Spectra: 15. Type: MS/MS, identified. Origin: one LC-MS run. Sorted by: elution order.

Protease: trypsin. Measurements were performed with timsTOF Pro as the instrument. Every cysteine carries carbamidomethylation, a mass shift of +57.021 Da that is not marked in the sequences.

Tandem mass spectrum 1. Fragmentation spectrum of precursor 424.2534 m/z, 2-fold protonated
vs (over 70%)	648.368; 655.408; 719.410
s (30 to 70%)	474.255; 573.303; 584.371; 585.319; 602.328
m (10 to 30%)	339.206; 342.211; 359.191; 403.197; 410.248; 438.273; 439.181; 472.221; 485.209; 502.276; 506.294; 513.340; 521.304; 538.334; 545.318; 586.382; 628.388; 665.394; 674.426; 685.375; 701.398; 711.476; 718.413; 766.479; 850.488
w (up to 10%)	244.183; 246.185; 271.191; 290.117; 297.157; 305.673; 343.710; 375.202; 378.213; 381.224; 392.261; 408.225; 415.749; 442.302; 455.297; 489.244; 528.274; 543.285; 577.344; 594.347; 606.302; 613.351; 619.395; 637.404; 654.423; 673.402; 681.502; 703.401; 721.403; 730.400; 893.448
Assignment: KAAAM[Oxidation]LVK (0.99)
Modifications: oxidation on M5
Explained intensity: 47%
Order not fixed by the main ion series: none
What each peak is:
246.19  y2
506.29  y4
577.34  y5
648.37  y6
719.41  y7
342.21  b4
489.24  b5
602.33  b6
701.40  b7
442.30  y4-CH4SO
584.37  y6-CH4SO
655.41  y7-CH4SO
472.22  b5-NH3
538.33  b6-CH4SO
673.40  a7
415.75  precursor-NH3^2
290.12  internal AAM[Oxidation]
403.20  internal AAM[Oxidation]L

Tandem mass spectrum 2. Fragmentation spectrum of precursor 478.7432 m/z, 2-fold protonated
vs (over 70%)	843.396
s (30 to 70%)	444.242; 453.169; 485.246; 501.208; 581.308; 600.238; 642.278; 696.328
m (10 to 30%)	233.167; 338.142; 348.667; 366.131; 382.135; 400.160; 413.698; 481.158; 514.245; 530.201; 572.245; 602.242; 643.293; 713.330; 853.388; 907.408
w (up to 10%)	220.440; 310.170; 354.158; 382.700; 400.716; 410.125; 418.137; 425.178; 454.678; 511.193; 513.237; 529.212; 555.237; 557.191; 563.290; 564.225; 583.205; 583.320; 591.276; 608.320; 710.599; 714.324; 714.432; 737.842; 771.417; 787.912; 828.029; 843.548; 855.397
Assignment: IFDHEAPK (0.99)
Modifications: none
Explained intensity: 54%
Order not fixed by the main ion series: P7-K8
What each peak is:
444.24  y4
581.31  y5
696.33  y6
348.67  y6^2
843.40  y7
513.24  b4
642.28  b5
713.33  b6
563.29  y5-H2O
413.70  y7-NH3^2
233.17  a2
485.25  a4
338.14  internal HEA
382.14  internal DHE
400.16  internal FDH
453.17  internal DHEA

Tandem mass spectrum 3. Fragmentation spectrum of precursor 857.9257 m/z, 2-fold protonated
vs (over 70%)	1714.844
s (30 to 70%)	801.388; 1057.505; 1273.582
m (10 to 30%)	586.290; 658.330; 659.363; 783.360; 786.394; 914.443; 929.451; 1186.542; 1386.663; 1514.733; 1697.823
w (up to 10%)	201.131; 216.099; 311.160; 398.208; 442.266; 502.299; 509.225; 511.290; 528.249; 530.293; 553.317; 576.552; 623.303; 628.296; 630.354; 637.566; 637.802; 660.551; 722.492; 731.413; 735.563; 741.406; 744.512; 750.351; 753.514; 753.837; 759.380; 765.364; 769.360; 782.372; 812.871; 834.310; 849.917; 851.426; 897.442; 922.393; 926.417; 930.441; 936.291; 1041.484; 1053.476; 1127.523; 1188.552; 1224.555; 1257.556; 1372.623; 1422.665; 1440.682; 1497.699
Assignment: ISQLSEQQPDAEIEK (0.99)
Modifications: none
Explained intensity: 60%
Order not fixed by the main ion series: I1-S2, P9-K15
What each peak is:
801.39  y7
929.45  y8
1057.51  y9
1186.54  y10
1273.58  y11
1386.66  y12
1514.73  y13
442.27  b4
658.33  b6
786.39  b7
914.44  b8
628.30  y11-H2O^2
1497.70  y13-NH3
511.29  b5-H2O
769.36  b7-NH3
897.44  b8-NH3
1422.67  b13-NH3
1714.84  precursor

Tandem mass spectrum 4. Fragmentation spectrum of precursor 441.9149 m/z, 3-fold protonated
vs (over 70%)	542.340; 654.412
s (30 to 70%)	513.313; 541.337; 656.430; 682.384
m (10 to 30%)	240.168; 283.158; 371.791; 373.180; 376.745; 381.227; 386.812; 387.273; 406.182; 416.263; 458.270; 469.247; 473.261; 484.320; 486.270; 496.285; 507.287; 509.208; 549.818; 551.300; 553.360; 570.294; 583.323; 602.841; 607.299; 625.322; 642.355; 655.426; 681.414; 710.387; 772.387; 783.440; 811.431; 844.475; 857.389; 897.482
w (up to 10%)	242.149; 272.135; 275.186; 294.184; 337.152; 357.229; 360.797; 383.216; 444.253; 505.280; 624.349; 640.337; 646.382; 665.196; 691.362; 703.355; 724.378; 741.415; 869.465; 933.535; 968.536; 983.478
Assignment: TDRLPVEPQLR (0.99)
Modifications: none
Explained intensity: 33%
Order not fixed by the main ion series: T1-R3, Q9-R11
What each peak is:
416.26  y3
513.31  y4
642.36  y5
741.42  y6
373.18  b3
486.27  b4
583.32  b5
682.38  b6
811.43  b7
496.29  y4-NH3
624.35  y5-H2O
625.32  y5-NH3
933.54  y8-H2O
602.84  y10-H2O^2
469.25  b4-NH3
283.16  b5-H2O^2
458.27  a4

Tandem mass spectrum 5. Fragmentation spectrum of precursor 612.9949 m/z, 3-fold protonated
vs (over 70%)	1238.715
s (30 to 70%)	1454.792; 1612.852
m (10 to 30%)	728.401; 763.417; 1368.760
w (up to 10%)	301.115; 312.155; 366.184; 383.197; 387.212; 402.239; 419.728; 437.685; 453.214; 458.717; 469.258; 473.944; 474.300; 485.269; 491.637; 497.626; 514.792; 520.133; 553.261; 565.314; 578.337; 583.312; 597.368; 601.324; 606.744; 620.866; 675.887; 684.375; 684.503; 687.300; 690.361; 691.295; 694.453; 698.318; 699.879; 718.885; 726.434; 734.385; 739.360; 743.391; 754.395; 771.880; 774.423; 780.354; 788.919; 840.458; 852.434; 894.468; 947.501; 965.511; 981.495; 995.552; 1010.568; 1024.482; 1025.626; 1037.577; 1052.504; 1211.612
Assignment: [Gln->pyro-Glu]-QLSASEPLRVPSDAAGKK (0.99)
Modifications: cyclisation to pyroglutamate on the N-terminus
Explained intensity: 55%
Order not fixed by the main ion series: Q1-L2, P7-L8, P11-D13, A14-K18
What each peak is:
474.30  y5
387.21  y8^2
514.79  y10^2
1238.72  y12
684.38  y13^2
1454.79  y14
763.42  y15^2
1612.85  y16
312.16  b3
383.20  b4
965.51  b9
1010.57  y10-H2O
718.89  y14-H2O^2
947.50  b9-H2O

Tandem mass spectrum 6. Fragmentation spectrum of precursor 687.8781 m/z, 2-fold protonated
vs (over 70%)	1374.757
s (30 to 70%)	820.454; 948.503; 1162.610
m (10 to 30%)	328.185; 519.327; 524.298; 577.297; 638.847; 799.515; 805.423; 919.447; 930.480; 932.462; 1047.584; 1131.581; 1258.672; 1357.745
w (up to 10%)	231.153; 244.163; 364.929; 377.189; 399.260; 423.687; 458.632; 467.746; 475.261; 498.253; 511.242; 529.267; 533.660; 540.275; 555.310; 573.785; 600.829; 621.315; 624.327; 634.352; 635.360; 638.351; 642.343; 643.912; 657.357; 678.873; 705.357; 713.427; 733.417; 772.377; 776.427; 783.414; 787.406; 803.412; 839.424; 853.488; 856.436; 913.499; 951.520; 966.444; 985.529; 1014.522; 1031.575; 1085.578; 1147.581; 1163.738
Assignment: VLDVQSVDKFPK (0.99)
Modifications: none
Explained intensity: 54%
Order not fixed by the main ion series: K9-F10, P11-K12
What each peak is:
244.16  y2
519.33  y4
634.35  y5
733.42  y6
820.45  y7
948.50  y8
1047.58  y9
524.30  y9^2
1162.61  y10
638.35  y11^2
328.19  b3
555.31  b5
642.34  b6
856.44  b8
1258.67  y11-NH3
624.33  b6-H2O
839.42  b8-NH3
678.87  precursor-H2O^2
1374.76  precursor

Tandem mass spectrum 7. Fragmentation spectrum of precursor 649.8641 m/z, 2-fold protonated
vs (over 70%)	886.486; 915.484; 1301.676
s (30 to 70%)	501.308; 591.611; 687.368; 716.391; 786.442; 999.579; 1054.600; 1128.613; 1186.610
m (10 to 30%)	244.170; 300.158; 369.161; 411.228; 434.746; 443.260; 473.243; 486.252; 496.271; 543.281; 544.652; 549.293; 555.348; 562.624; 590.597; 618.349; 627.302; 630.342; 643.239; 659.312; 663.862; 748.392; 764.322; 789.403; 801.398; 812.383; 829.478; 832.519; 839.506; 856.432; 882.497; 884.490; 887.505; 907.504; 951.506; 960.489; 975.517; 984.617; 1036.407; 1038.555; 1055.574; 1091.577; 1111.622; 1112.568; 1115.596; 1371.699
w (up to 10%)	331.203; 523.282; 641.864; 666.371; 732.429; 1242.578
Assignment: GIELGLSGNITPK (0.99)
Modifications: none
Explained intensity: 26%
Order not fixed by the main ion series: G1-I2, S7-T11, P12-K13
What each peak is:
244.17  y2
716.39  y7
829.48  y8
886.49  y9
999.58  y10
1128.61  y11
300.16  b3
1055.57  b11
434.75  y9-H2O^2
1038.56  b11-NH3

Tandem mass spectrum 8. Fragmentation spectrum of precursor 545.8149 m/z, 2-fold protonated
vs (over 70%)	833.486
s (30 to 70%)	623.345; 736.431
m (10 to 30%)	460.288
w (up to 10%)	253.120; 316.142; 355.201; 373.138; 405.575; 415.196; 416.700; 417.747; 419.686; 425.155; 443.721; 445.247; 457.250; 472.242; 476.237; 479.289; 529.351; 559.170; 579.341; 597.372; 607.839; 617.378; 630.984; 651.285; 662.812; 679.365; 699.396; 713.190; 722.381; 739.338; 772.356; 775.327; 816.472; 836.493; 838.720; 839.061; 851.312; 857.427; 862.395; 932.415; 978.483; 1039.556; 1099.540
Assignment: SGLPIYALTR (0.90)
Modifications: none
Explained intensity: 63%
Order not fixed by the main ion series: S1-L3, A7-R10
What each peak is:
460.29  y4
623.35  y5
736.43  y6
833.49  y7
355.20  b4
816.47  y7-NH3
445.25  internal PIYA

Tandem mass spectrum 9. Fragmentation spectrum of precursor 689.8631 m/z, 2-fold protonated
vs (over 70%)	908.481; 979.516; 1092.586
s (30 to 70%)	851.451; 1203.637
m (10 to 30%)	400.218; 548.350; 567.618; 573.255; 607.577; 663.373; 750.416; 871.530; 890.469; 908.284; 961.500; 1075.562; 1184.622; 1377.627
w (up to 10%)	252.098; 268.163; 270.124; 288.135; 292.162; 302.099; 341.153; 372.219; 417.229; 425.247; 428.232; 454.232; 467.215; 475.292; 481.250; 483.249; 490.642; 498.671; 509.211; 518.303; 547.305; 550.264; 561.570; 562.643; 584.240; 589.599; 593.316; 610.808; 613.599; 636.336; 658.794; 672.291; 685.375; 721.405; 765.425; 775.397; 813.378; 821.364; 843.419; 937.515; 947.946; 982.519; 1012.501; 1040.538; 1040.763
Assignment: ASQLAGTSDLLFR (0.99)
Modifications: none
Explained intensity: 60%
Order not fixed by the main ion series: A1-Q3, L10-R13
What each peak is:
548.35  y4
663.37  y5
750.42  y6
851.45  y7
908.48  y8
979.52  y9
1092.59  y10
400.22  b4
417.23  y7-H2O^2
890.47  y8-H2O
961.50  y9-H2O
481.25  y9-H2O^2
1075.56  y10-NH3
1203.64  y11-NH3
454.23  b5-NH3
813.38  b9-H2O
1040.54  b11-NH3
372.22  a4

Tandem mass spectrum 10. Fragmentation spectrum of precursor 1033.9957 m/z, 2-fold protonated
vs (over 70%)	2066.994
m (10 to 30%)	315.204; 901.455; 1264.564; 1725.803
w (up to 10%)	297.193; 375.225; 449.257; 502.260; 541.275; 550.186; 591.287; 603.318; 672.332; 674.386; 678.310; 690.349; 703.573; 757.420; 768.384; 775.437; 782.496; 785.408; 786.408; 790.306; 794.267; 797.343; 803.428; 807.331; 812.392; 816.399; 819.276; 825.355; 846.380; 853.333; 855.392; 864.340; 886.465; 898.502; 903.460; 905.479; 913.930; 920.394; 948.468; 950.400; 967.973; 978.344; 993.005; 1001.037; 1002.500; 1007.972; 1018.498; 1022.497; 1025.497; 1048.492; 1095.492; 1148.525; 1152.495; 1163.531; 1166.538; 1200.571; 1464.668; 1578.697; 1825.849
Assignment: ELVFNSLTDM[Oxidation]PSDSSLPAK (0.90)
Modifications: oxidation on M10
Explained intensity: 61%
Order not fixed by the main ion series: E1-V3, F4-N5, P11-L16, P17-K19
What each peak is:
315.20  y3
901.46  y9
1048.49  y10
1163.53  y11
1264.56  y12
1464.67  y14
1725.80  y16
603.32  b5
690.35  b6
803.43  b7
1166.54  b10
297.19  y3-H2O
1200.57  y12-CH4SO
672.33  b6-H2O
785.41  b7-H2O
786.41  b7-NH3
886.47  b8-H2O
1148.53  b10-H2O
775.44  a7
1025.50  precursor-NH3^2
2066.99  precursor

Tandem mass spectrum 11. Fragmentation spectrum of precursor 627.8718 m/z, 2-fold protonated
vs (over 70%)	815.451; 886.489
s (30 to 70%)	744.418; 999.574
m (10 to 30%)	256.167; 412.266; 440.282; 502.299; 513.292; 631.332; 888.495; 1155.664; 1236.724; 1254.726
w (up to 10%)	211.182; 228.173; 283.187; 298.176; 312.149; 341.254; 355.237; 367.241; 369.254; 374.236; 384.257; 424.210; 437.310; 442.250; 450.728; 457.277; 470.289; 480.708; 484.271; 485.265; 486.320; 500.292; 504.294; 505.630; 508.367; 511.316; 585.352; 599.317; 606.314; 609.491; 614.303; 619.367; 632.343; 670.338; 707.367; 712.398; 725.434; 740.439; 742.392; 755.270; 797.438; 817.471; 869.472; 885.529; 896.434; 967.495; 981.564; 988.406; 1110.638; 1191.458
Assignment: VGVLAAIEQINK (0.99)
Modifications: none
Explained intensity: 60%
Order not fixed by the main ion series: G2-V3, I10-K12
What each peak is:
374.24  y3
502.30  y4
631.33  y5
744.42  y6
815.45  y7
886.49  y8
999.57  y9
500.29  y9^2
1155.66  y11
256.17  b3
440.28  b5
511.32  b6
485.27  y4-NH3
614.30  y5-NH3
797.44  y7-H2O
869.47  y8-NH3
981.56  y9-H2O
228.17  a3
619.37  precursor-NH3^2
1254.73  precursor
484.27  internal IEQI

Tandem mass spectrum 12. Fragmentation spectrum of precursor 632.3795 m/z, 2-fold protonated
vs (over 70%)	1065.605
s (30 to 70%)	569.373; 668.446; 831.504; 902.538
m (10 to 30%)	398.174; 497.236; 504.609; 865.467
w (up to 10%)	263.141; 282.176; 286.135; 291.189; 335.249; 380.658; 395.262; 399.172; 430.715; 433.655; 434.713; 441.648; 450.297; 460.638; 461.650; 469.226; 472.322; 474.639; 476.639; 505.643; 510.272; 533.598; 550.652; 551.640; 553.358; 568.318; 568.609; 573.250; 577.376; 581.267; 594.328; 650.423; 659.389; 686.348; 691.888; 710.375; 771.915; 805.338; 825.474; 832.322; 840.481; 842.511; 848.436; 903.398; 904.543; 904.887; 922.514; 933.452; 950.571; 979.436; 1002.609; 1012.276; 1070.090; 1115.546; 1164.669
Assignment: VVYAYVPALIR (0.99)
Modifications: none
Explained intensity: 57%
Order not fixed by the main ion series: A8-R11
What each peak is:
472.32  y4
569.37  y5
668.45  y6
831.50  y7
902.54  y8
1065.61  y9
1164.67  y10
395.26  internal PALI
497.24  internal VYAY

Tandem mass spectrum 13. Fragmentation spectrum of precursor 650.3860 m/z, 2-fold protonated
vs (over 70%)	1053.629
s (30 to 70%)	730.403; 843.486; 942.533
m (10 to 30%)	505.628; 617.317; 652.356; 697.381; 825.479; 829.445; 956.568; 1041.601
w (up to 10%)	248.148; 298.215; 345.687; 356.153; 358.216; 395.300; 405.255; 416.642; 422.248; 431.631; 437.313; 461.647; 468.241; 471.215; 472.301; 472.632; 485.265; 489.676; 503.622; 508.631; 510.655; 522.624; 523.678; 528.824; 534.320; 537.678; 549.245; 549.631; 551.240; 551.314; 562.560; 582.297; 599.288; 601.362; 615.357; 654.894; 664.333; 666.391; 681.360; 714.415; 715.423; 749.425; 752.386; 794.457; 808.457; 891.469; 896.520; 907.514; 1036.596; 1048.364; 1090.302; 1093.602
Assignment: VFPILINENLK (0.99)
Modifications: none
Explained intensity: 42%
Order not fixed by the main ion series: V1-F2, N7-K11
What each peak is:
617.32  y5
730.40  y6
843.49  y7
422.25  y7^2
956.57  y8
1053.63  y9
485.27  y4-H2O
825.48  y7-H2O
1036.60  y9-NH3
471.22  internal INEN

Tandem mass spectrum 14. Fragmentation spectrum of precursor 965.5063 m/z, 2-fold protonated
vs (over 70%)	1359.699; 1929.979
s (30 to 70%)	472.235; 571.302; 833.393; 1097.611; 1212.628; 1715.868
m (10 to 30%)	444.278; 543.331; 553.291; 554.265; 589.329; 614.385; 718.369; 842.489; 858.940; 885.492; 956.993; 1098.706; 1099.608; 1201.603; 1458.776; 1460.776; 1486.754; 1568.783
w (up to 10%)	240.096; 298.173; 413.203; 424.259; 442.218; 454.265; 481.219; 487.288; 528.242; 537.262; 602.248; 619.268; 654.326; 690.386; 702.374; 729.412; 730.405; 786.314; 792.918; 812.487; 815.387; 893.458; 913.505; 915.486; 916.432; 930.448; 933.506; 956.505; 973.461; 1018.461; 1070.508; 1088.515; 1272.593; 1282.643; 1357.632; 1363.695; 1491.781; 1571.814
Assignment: TLEQVFDPSALDAVPVTK (0.99)
Modifications: none
Explained intensity: 56%
Order not fixed by the main ion series: T1-L2, E3-Q4, S9-A10, A13-V14, P15-K18
What each peak is:
444.28  y4
614.39  y6
729.41  y7
842.49  y8
1097.61  y11
1212.63  y12
1359.70  y13
1458.78  y14
1715.87  y16
472.24  b4
571.30  b5
718.37  b6
833.39  b7
930.45  b8
1088.52  b10
1201.60  b11
553.29  b5-H2O
815.39  b7-H2O
1070.51  b10-H2O
956.51  precursor-H2O^2
956.99  precursor-NH3^2
298.17  internal PVT

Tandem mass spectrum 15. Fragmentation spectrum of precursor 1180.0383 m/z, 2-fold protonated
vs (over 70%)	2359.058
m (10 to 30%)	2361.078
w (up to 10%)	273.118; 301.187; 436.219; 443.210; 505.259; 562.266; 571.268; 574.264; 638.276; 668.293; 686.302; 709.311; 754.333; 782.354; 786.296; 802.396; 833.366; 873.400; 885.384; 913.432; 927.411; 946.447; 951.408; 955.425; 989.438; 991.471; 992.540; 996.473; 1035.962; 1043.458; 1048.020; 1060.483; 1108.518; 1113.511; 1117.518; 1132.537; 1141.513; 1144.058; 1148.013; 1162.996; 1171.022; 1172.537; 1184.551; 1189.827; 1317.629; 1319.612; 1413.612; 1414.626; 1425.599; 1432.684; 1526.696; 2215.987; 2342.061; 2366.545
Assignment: GSGAGIQDFINGTVDFAASDAAM[Oxidation]K (0.90)
Modifications: oxidation on M23
Explained intensity: 65%
Order not fixed by the main ion series: G1-A4, G5-Q7, F16-A17, S19-D20, A21-K24
What each peak is:
436.22  y4
638.28  y6
709.31  y7
927.41  y9
1141.51  y11
1413.61  y14
1526.70  y15
273.12  b4
571.27  b7
686.30  b8
833.37  b9
946.45  b10
1060.48  b11
1117.52  b12
1317.63  b14
668.29  b8-H2O
1043.46  b11-NH3
1414.63  b15-H2O
1171.02  precursor-H2O^2
2359.06  precursor